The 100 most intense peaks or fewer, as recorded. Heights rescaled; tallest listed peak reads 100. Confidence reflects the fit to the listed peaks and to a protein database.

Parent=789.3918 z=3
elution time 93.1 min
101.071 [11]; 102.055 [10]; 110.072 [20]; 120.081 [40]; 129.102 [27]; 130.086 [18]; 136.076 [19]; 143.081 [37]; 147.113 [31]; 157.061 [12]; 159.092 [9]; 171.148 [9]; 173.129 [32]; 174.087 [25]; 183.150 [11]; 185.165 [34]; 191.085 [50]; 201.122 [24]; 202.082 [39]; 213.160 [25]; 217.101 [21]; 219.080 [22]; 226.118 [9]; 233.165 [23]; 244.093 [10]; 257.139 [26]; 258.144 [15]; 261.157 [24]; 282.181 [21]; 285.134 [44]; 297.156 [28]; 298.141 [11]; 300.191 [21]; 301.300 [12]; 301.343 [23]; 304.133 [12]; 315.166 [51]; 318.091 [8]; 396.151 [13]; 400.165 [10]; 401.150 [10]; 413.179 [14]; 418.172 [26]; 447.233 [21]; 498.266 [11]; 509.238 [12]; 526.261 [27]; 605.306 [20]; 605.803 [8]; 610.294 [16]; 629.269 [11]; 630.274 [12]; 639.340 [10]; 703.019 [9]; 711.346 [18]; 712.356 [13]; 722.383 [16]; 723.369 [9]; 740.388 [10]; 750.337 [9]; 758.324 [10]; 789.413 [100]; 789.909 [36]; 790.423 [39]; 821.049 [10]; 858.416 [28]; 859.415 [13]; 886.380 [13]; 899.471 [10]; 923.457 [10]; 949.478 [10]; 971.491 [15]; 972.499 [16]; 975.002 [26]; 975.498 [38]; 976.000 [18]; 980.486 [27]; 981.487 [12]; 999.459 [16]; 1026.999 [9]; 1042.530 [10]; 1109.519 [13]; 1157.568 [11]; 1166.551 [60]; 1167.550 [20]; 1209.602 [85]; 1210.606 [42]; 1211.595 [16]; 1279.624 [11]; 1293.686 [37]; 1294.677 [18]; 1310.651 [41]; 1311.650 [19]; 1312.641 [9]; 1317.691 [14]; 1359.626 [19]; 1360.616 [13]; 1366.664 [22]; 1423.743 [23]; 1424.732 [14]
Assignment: NSLCPSGGNILTPLLQQDCHQK, probability 99%
Modifications: none | Formula: C99H164N30O33S2 | Mass error: +0.7 ppm | Share of listed intensity explained: 35% | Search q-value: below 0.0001 | Species: Mus musculus | Precursor neutral mass: 2365.154 Da | Order not fixed by the main ion series: N1-S2, P5-I10, P13-L14, D18-Q21
Peak labels: 101.071 imm. Q; 110.072 imm. H; 129.102 y1-H2O; 130.086 y1-NH3; 147.113 y1; 174.087 a2; 202.082 b2; 297.156 b3-H2O; 298.141 b3-NH3; 304.133 internal SLC; 315.166 b3; 400.165 b4-H2O; 401.150 b4-NH3; 413.179 internal PSGGN; 418.172 b4; 526.261 internal PSGGNI; 605.306 y10++; 605.803 y10++ isotope; 630.274 y5; 758.324 y6; 886.380 y7; 975.002 y18++; 975.498 y18++ isotope; 976.000 y18++ 2nd isotope; 999.459 y8; 1157.568 b12; 1209.602 y10; 1210.606 y10 isotope; 1310.651 y11; 1311.650 y11 isotope; 1423.743 y12

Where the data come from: Species sampled: Mus musculus. The sample: strain: C57BL/10J; extract: SDS lysate, MED FASP LysC and trypsin digest. Digested with trypsin. The fragmentation method was HCD, and the measurements were made on Q Exactive HF.